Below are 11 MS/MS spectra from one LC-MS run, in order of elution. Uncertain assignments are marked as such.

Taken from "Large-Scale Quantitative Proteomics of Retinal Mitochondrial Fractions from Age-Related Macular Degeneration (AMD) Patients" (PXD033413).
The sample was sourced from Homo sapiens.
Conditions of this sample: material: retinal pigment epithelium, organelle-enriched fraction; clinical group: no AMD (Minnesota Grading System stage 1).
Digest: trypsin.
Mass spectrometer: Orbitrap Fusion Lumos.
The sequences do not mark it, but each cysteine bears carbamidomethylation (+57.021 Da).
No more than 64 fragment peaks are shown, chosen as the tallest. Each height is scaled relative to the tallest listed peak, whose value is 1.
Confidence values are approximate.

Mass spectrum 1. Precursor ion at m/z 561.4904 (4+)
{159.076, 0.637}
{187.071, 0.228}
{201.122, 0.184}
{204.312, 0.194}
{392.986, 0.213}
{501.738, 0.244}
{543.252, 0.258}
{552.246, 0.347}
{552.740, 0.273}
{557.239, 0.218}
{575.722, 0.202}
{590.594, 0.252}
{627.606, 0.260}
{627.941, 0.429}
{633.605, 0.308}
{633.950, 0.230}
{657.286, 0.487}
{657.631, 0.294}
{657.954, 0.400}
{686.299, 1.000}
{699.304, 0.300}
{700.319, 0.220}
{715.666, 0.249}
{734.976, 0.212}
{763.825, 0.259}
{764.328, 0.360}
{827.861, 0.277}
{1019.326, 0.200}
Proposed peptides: {"GESAEDKEHEEGRDSEEGPR": "very likely, 90%"}
Chemical formula: C87H135N29O41 | Intensity explained: 56% | Cleavages seen: 8 of 19 | Order not shown by the fragments: G1-E2, H9-E11, G12-R20
Ion assignments:
{159.076, 0.637} "a_2+"
{187.071, 0.228} "b_2+"
{201.122, 0.184} "unassigned"
{204.312, 0.194} "unassigned"
{392.986, 0.213} "unassigned"
{501.738, 0.244} "y_9++"
{543.252, 0.258} "unassigned"
{552.246, 0.347} "y_14+++"
{552.740, 0.273} "unassigned"
{557.239, 0.218} "p-NH3++++"
{575.722, 0.202} "unassigned"
{590.594, 0.252} "y_15+++"
{627.606, 0.260} "unassigned"
{627.941, 0.429} "unassigned"
{633.605, 0.308} "y_16+++"
{633.950, 0.230} "unassigned"
{657.286, 0.487} "y_17+++"
{657.631, 0.294} "unassigned"
{657.954, 0.400} "unassigned"
{686.299, 1.000} "y_18+++"
{699.304, 0.300} "y_12++"
{700.319, 0.220} "unassigned"
{715.666, 0.249} "unassigned"
{734.976, 0.212} "unassigned"
{763.825, 0.259} "y_13++"
{764.328, 0.360} "y_13++ M+1"
{827.861, 0.277} "y_14++"
{1019.326, 0.200} "unassigned"

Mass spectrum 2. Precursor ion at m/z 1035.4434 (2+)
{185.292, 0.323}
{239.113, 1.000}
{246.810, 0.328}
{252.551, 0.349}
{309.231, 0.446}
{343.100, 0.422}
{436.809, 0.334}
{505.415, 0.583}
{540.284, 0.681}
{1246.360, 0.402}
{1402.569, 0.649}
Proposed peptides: {"THNSEVEEDDMDKHQQK": "toss-up, 60%"}
Ion assignments:
{185.292, 0.323} "unassigned"
{239.113, 1.000} "b_2+"
{246.810, 0.328} "unassigned"
{252.551, 0.349} "unassigned"
{309.231, 0.446} "unassigned"
{343.100, 0.422} "unassigned"
{436.809, 0.334} "unassigned"
{505.415, 0.583} "unassigned"
{540.284, 0.681} "y_4+"
{1246.360, 0.402} "unassigned"
{1402.569, 0.649} "y_11+"

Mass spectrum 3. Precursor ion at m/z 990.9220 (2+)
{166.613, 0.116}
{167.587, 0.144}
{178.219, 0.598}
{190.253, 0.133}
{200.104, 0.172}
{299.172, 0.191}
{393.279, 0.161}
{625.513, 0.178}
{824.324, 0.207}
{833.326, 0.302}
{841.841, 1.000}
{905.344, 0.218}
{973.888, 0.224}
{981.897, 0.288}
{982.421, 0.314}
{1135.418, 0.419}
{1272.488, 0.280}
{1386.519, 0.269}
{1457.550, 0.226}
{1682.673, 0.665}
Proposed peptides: {"QAVPQANHTESCHECGR": "very likely, 90%"}
Chemical formula: C77H121N29O29S2 | Intensity explained: 66% | Cleavages seen: 7 of 16 | Order not shown by the fragments: Q1-A2, P4-Q5, T9-E10, S11-R17
Ion assignments:
{166.613, 0.116} "unassigned"
{167.587, 0.144} "unassigned"
{178.219, 0.598} "unassigned"
{190.253, 0.133} "unassigned"
{200.104, 0.172} "b_2+"
{299.172, 0.191} "b_3+"
{393.279, 0.161} "unassigned"
{625.513, 0.178} "unassigned"
{824.324, 0.207} "unassigned"
{833.326, 0.302} "y_14-NH3++"
{841.841, 1.000} "y_14++"
{905.344, 0.218} "y_7+"
{973.888, 0.224} "unassigned"
{981.897, 0.288} "unassigned"
{982.421, 0.314} "p-NH3++"
{1135.418, 0.419} "y_9+"
{1272.488, 0.280} "y_10+"
{1386.519, 0.269} "y_11+"
{1457.550, 0.226} "y_12+"
{1682.673, 0.665} "y_14+"

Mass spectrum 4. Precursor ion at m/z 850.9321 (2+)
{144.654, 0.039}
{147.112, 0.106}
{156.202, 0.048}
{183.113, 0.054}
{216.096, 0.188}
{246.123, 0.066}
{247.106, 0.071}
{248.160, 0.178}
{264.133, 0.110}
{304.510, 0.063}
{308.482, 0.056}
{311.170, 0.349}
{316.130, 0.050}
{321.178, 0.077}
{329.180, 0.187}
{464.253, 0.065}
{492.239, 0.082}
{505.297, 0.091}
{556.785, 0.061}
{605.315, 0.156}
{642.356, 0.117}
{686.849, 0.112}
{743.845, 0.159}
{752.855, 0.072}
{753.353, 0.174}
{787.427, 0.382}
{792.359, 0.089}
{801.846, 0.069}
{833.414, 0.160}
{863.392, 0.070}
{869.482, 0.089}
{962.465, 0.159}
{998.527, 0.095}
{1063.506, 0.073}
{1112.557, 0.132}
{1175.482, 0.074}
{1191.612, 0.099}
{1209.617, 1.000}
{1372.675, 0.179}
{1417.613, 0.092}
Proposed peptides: {"LSQYPNENLHSAVTK": "near certain, 99%"}
Chemical formula: C74H117N21O25 | Intensity explained: 61% | Cleavages seen: 9 of 14 | Order not shown by the fragments: L1-Q3, N8-L9, S11-V13
Ion assignments:
{144.654, 0.039} "unassigned"
{147.112, 0.106} "y_1+"
{156.202, 0.048} "unassigned"
{183.113, 0.054} "b_2-H2O+"
{216.096, 0.188} "int SQ"
{246.123, 0.066} "unassigned"
{247.106, 0.071} "unassigned"
{248.160, 0.178} "y_2+"
{264.133, 0.110} "unassigned"
{304.510, 0.063} "unassigned"
{308.482, 0.056} "unassigned"
{311.170, 0.349} "b_3-H2O+"
{316.130, 0.050} "unassigned"
{321.178, 0.077} "unassigned"
{329.180, 0.187} "b_3+"
{464.253, 0.065} "a_4+"
{492.239, 0.082} "b_4+"
{505.297, 0.091} "y_5+"
{556.785, 0.061} "y_10++"
{605.315, 0.156} "y_11++"
{642.356, 0.117} "y_6+"
{686.849, 0.112} "y_12++"
{743.845, 0.159} "unassigned"
{752.855, 0.072} "unassigned"
{753.353, 0.174} "unassigned"
{787.427, 0.382} "unassigned"
{792.359, 0.089} "unassigned"
{801.846, 0.069} "unassigned"
{833.414, 0.160} "unassigned"
{863.392, 0.070} "unassigned"
{869.482, 0.089} "y_8+"
{962.465, 0.159} "unassigned"
{998.527, 0.095} "y_9+"
{1063.506, 0.073} "unassigned"
{1112.557, 0.132} "y_10+"
{1175.482, 0.074} "unassigned"
{1191.612, 0.099} "y_11-H2O+"
{1209.617, 1.000} "y_11+"
{1372.675, 0.179} "y_12+"
{1417.613, 0.092} "unassigned"

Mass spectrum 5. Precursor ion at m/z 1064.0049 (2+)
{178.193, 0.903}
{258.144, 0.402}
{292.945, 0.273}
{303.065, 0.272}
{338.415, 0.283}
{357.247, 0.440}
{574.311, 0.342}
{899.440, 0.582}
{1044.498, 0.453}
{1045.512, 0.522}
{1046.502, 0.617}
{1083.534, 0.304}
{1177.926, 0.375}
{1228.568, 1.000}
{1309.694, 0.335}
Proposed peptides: {"KELGGLEGDPSPEEDEGIQK": "toss-up, 60%"}
Ion assignments:
{178.193, 0.903} "unassigned"
{258.144, 0.402} "b_2+"
{292.945, 0.273} "unassigned"
{303.065, 0.272} "unassigned"
{338.415, 0.283} "unassigned"
{357.247, 0.440} "unassigned"
{574.311, 0.342} "y_5+"
{899.440, 0.582} "b_9+"
{1044.498, 0.453} "y_9+"
{1045.512, 0.522} "unassigned"
{1046.502, 0.617} "unassigned"
{1083.534, 0.304} "b_11+"
{1177.926, 0.375} "unassigned"
{1228.568, 1.000} "y_11+"
{1309.694, 0.335} "unassigned"

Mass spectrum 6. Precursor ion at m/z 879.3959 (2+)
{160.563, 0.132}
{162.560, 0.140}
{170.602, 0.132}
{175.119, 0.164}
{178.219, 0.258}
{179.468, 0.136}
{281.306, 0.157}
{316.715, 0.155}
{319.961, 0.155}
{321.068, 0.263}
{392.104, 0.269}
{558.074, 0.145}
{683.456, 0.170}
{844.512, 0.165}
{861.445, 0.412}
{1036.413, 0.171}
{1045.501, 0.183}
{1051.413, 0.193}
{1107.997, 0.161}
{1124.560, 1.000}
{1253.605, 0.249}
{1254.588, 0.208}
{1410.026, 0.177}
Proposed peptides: {"CCALEPSLHGACNIR": "very likely, 90%"}
Chemical formula: C70H116N24O23S3 | Intensity explained: 37% | Cleavages seen: 5 of 14 | Order not shown by the fragments: P6-I14
Ion assignments:
{160.563, 0.132} "unassigned"
{162.560, 0.140} "unassigned"
{170.602, 0.132} "unassigned"
{175.119, 0.164} "y_1+"
{178.219, 0.258} "unassigned"
{179.468, 0.136} "unassigned"
{281.306, 0.157} "unassigned"
{316.715, 0.155} "unassigned"
{319.961, 0.155} "unassigned"
{321.068, 0.263} "b_2+"
{392.104, 0.269} "b_3+"
{558.074, 0.145} "unassigned"
{683.456, 0.170} "unassigned"
{844.512, 0.165} "unassigned"
{861.445, 0.412} "unassigned"
{1036.413, 0.171} "unassigned"
{1045.501, 0.183} "unassigned"
{1051.413, 0.193} "unassigned"
{1107.997, 0.161} "unassigned"
{1124.560, 1.000} "y_10+"
{1253.605, 0.249} "y_11+"
{1254.588, 0.208} "unassigned"
{1410.026, 0.177} "unassigned"

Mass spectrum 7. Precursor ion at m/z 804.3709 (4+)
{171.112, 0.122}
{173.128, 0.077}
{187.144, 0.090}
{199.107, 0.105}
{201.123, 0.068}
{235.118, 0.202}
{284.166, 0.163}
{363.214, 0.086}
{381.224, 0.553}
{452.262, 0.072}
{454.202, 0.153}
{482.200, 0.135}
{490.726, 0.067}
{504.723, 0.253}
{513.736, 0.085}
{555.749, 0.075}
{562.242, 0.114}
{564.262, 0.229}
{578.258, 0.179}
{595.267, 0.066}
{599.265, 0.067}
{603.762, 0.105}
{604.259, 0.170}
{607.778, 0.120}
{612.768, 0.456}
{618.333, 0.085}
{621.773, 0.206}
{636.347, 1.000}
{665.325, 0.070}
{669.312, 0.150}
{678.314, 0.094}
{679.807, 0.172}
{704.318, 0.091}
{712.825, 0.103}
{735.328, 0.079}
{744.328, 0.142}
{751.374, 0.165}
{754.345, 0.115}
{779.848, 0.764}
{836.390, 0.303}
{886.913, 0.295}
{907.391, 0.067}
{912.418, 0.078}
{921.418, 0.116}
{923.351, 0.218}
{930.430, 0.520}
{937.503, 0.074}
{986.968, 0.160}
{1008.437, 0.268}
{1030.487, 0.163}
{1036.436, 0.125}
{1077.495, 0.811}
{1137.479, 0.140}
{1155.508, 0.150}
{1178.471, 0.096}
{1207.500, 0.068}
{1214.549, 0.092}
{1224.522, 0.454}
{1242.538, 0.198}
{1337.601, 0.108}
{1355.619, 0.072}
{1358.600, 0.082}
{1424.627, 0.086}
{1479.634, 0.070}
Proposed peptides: {"TPSELHNDNFSLSTIAEGSHPNDDPSAPHK": "near certain, 99%"}
Chemical formula: C136H204N40O51 | Intensity explained: 78% | Cleavages seen: 18 of 29 | Order not shown by the fragments: T1-P2, S3-H6, N7-N9, G18-S19, N22-D23, P25-S26, P28-K30
Ion assignments:
{171.112, 0.122} "a_2+"
{173.128, 0.077} "int SL-CO"
{187.144, 0.090} "unassigned"
{199.107, 0.105} "b_2+"
{201.123, 0.068} "int SL"
{235.118, 0.202} "int HP"
{284.166, 0.163} "unassigned"
{363.214, 0.086} "y_3-H2O+"
{381.224, 0.553} "y_3+"
{452.262, 0.072} "y_4+"
{454.202, 0.153} "unassigned"
{482.200, 0.135} "unassigned"
{490.726, 0.067} "y_9++"
{504.723, 0.253} "b_9++"
{513.736, 0.085} "unassigned"
{555.749, 0.075} "unassigned"
{562.242, 0.114} "unassigned"
{564.262, 0.229} "unassigned"
{578.258, 0.179} "b_10++"
{595.267, 0.066} "unassigned"
{599.265, 0.067} "y_11-NH3++"
{603.762, 0.105} "unassigned"
{604.259, 0.170} "unassigned"
{607.778, 0.120} "y_11++"
{612.768, 0.456} "b_11-H2O++"
{618.333, 0.085} "y_6-H2O+"
{621.773, 0.206} "b_11++"
{636.347, 1.000} "y_6+"
{665.325, 0.070} "b_6+"
{669.312, 0.150} "b_12-H2O++"
{678.314, 0.094} "b_12++"
{679.807, 0.172} "y_13++"
{704.318, 0.091} "unassigned"
{712.825, 0.103} "b_13-H2O++"
{735.328, 0.079} "y_14-H2O++"
{744.328, 0.142} "y_14++"
{751.374, 0.165} "y_7+"
{754.345, 0.115} "unassigned"
{779.848, 0.764} "y_15++"
{836.390, 0.303} "y_16++"
{886.913, 0.295} "y_17++"
{907.391, 0.067} "unassigned"
{912.418, 0.078} "unassigned"
{921.418, 0.116} "y_18-H2O++"
{923.351, 0.218} "unassigned"
{930.430, 0.520} "y_18++"
{937.503, 0.074} "unassigned"
{986.968, 0.160} "y_19++"
{1008.437, 0.268} "b_9+"
{1030.487, 0.163} "y_20++"
{1036.436, 0.125} "unassigned"
{1077.495, 0.811} "y_10+"
{1137.479, 0.140} "unassigned"
{1155.508, 0.150} "b_10+"
{1178.471, 0.096} "unassigned"
{1207.500, 0.068} "unassigned"
{1214.549, 0.092} "y_11+"
{1224.522, 0.454} "b_11-H2O+"
{1242.538, 0.198} "b_11+"
{1337.601, 0.108} "b_12-H2O+"
{1355.619, 0.072} "b_12+"
{1358.600, 0.082} "y_13+"
{1424.627, 0.086} "unassigned"
{1479.634, 0.070} "unassigned"

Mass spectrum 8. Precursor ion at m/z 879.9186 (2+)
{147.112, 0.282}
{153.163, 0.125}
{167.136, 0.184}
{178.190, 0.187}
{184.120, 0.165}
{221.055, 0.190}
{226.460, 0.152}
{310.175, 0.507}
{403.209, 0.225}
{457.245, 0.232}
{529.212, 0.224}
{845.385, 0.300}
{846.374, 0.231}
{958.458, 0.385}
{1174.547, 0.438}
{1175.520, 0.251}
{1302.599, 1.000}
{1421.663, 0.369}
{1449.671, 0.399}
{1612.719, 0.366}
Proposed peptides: {"MREELGELSEQFYK": "very likely, 90%"}
Chemical formula: C77H119N19O26S | Intensity explained: 72% | Cleavages seen: 6 of 13 | Order not shown by the fragments: M1-E7, S9-E10
Ion assignments:
{147.112, 0.282} "y_1+"
{153.163, 0.125} "unassigned"
{167.136, 0.184} "unassigned"
{178.190, 0.187} "unassigned"
{184.120, 0.165} "unassigned"
{221.055, 0.190} "unassigned"
{226.460, 0.152} "unassigned"
{310.175, 0.507} "y_2+"
{403.209, 0.225} "unassigned"
{457.245, 0.232} "y_3+"
{529.212, 0.224} "b_4-NH3+"
{845.385, 0.300} "b_7+"
{846.374, 0.231} "unassigned"
{958.458, 0.385} "b_8+"
{1174.547, 0.438} "b_10+"
{1175.520, 0.251} "unassigned"
{1302.599, 1.000} "b_11+"
{1421.663, 0.369} "a_12+"
{1449.671, 0.399} "b_12+"
{1612.719, 0.366} "b_13+"

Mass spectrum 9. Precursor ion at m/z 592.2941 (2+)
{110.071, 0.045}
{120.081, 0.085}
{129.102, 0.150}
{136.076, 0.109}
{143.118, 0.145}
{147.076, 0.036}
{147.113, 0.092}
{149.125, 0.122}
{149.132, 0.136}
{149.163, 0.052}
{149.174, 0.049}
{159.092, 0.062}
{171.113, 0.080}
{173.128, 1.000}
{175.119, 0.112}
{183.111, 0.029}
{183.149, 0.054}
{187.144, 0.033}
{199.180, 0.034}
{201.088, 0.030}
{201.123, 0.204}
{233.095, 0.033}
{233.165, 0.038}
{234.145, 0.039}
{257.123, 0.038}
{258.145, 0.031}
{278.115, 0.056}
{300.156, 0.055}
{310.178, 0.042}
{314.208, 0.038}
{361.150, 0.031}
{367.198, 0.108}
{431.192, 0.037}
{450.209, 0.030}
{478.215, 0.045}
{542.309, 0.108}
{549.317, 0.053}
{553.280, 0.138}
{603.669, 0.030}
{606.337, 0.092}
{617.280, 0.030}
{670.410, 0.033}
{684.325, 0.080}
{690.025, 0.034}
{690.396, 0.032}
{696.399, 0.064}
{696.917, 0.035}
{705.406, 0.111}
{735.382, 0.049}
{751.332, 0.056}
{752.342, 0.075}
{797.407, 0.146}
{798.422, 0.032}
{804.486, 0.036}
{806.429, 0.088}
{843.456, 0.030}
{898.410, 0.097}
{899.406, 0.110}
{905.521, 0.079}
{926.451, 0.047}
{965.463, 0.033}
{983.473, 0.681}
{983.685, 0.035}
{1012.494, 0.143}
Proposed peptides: {"TVGEIMWGYK": "near certain, 99%"}
Chemical formula: C55H82N12O15S | Intensity explained: 51% | Cleavages seen: 8 of 9 | Order not shown by the fragments: T1-V2
Ion assignments:
{110.071, 0.045} "unassigned"
{120.081, 0.085} "unassigned"
{129.102, 0.150} "y_1-H2O+"
{136.076, 0.109} "imm Y"
{143.118, 0.145} "unassigned"
{147.076, 0.036} "unassigned"
{147.113, 0.092} "y_1+"
{149.125, 0.122} "unassigned"
{149.132, 0.136} "unassigned"
{149.163, 0.052} "unassigned"
{149.174, 0.049} "unassigned"
{159.092, 0.062} "imm W"
{171.113, 0.080} "unassigned"
{173.128, 1.000} "a_2+"
{175.119, 0.112} "unassigned"
{183.111, 0.029} "b_2-H2O+"
{183.149, 0.054} "unassigned"
{187.144, 0.033} "unassigned"
{199.180, 0.034} "unassigned"
{201.088, 0.030} "unassigned"
{201.123, 0.204} "b_2+"
{233.095, 0.033} "unassigned"
{233.165, 0.038} "unassigned"
{234.145, 0.039} "unassigned"
{257.123, 0.038} "unassigned"
{258.145, 0.031} "b_3+"
{278.115, 0.056} "unassigned"
{300.156, 0.055} "int GEI"
{310.178, 0.042} "y_2+"
{314.208, 0.038} "unassigned"
{361.150, 0.031} "unassigned"
{367.198, 0.108} "y_3+"
{431.192, 0.037} "unassigned"
{450.209, 0.030} "unassigned"
{478.215, 0.045} "unassigned"
{542.309, 0.108} "unassigned"
{549.317, 0.053} "unassigned"
{553.280, 0.138} "y_4+"
{603.669, 0.030} "unassigned"
{606.337, 0.092} "unassigned"
{617.280, 0.030} "unassigned"
{670.410, 0.033} "unassigned"
{684.325, 0.080} "y_5+"
{690.025, 0.034} "unassigned"
{690.396, 0.032} "unassigned"
{696.399, 0.064} "unassigned"
{696.917, 0.035} "unassigned"
{705.406, 0.111} "unassigned"
{735.382, 0.049} "unassigned"
{751.332, 0.056} "unassigned"
{752.342, 0.075} "unassigned"
{797.407, 0.146} "y_6+"
{798.422, 0.032} "unassigned"
{804.486, 0.036} "unassigned"
{806.429, 0.088} "unassigned"
{843.456, 0.030} "unassigned"
{898.410, 0.097} "unassigned"
{899.406, 0.110} "unassigned"
{905.521, 0.079} "unassigned"
{926.451, 0.047} "y_7+"
{965.463, 0.033} "y_8-H2O+"
{983.473, 0.681} "y_8+"
{983.685, 0.035} "unassigned"
{1012.494, 0.143} "unassigned"

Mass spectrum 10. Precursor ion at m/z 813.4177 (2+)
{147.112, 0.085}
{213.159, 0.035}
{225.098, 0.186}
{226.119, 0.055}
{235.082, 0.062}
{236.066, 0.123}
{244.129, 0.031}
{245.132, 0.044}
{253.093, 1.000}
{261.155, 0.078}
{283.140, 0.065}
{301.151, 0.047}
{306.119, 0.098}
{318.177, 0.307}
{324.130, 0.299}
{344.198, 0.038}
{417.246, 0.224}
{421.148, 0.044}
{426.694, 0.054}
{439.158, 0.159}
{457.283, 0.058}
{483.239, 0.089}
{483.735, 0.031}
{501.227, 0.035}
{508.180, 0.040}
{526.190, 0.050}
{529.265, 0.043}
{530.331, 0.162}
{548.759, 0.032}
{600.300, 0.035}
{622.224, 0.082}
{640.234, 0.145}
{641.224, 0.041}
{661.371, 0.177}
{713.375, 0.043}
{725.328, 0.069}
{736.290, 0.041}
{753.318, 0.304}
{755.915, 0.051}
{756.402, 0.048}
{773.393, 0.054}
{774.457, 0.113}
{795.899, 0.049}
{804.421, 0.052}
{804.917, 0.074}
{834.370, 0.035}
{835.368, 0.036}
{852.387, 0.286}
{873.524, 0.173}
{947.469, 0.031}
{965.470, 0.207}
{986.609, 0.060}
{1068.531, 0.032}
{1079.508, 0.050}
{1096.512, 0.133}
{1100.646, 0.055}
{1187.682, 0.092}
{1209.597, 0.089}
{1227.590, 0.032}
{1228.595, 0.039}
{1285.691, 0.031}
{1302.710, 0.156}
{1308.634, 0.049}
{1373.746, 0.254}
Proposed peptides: {"DHADSNIVIMLVGNK": "near certain, 99%"}
Chemical formula: C69H116N20O23S | Intensity explained: 86% | Cleavages seen: 14 of 14 | Order not shown by the fragments: none
Ion assignments:
{147.112, 0.085} "y_1+"
{213.159, 0.035} "int IV"
{225.098, 0.186} "a_2+"
{226.119, 0.055} "unassigned"
{235.082, 0.062} "b_2-H2O+"
{236.066, 0.123} "unassigned"
{244.129, 0.031} "y_2-NH3+"
{245.132, 0.044} "int IM"
{253.093, 1.000} "b_2+"
{261.155, 0.078} "y_2+"
{283.140, 0.065} "unassigned"
{301.151, 0.047} "y_3-NH3+"
{306.119, 0.098} "b_3-H2O+"
{318.177, 0.307} "y_3+"
{324.130, 0.299} "b_3+"
{344.198, 0.038} "int VIM"
{417.246, 0.224} "y_4+"
{421.148, 0.044} "b_4-H2O+"
{426.694, 0.054} "b_8++"
{439.158, 0.159} "b_4+"
{457.283, 0.058} "int IVIM"
{483.239, 0.089} "b_9++"
{483.735, 0.031} "unassigned"
{501.227, 0.035} "unassigned"
{508.180, 0.040} "b_5-H2O+"
{526.190, 0.050} "b_5+"
{529.265, 0.043} "unassigned"
{530.331, 0.162} "y_5+"
{548.759, 0.032} "b_10++"
{600.300, 0.035} "unassigned"
{622.224, 0.082} "b_6-H2O+"
{640.234, 0.145} "b_6+"
{641.224, 0.041} "unassigned"
{661.371, 0.177} "y_6+"
{713.375, 0.043} "unassigned"
{725.328, 0.069} "unassigned"
{736.290, 0.041} "b_7-NH3+"
{753.318, 0.304} "b_7+"
{755.915, 0.051} "y_14++"
{756.402, 0.048} "unassigned"
{773.393, 0.054} "unassigned"
{774.457, 0.113} "y_7+"
{795.899, 0.049} "unassigned"
{804.421, 0.052} "p-H2O++"
{804.917, 0.074} "p-H2O++ M+1"
{834.370, 0.035} "b_8-H2O+"
{835.368, 0.036} "b_8-H2O+ M+1"
{852.387, 0.286} "b_8+"
{873.524, 0.173} "y_8+"
{947.469, 0.031} "unassigned"
{965.470, 0.207} "b_9+"
{986.609, 0.060} "y_9+"
{1068.531, 0.032} "unassigned"
{1079.508, 0.050} "unassigned"
{1096.512, 0.133} "b_10+"
{1100.646, 0.055} "y_10+"
{1187.682, 0.092} "y_11+"
{1209.597, 0.089} "b_11+"
{1227.590, 0.032} "unassigned"
{1228.595, 0.039} "unassigned"
{1285.691, 0.031} "y_12-NH3+"
{1302.710, 0.156} "y_12+"
{1308.634, 0.049} "unassigned"
{1373.746, 0.254} "y_13+"

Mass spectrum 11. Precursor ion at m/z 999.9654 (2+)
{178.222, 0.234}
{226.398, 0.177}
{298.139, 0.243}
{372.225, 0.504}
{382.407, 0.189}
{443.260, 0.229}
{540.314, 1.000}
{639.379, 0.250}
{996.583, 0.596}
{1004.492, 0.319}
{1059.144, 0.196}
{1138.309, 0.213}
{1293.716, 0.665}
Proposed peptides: {"EDDCWPAEPLFVPAPGAK": "very likely, 90%"}
Chemical formula: C91H131N21O28S | Intensity explained: 72% | Cleavages seen: 6 of 17 | Order not shown by the fragments: E1-W5, P6-E8, P9-F11, P15-K18
Ion assignments:
{178.222, 0.234} "unassigned"
{226.398, 0.177} "unassigned"
{298.139, 0.243} "int PAE"
{372.225, 0.504} "y_4+"
{382.407, 0.189} "unassigned"
{443.260, 0.229} "y_5+"
{540.314, 1.000} "y_6+"
{639.379, 0.250} "y_7+"
{996.583, 0.596} "y_10+"
{1004.492, 0.319} "unassigned"
{1059.144, 0.196} "unassigned"
{1138.309, 0.213} "unassigned"
{1293.716, 0.665} "y_13+"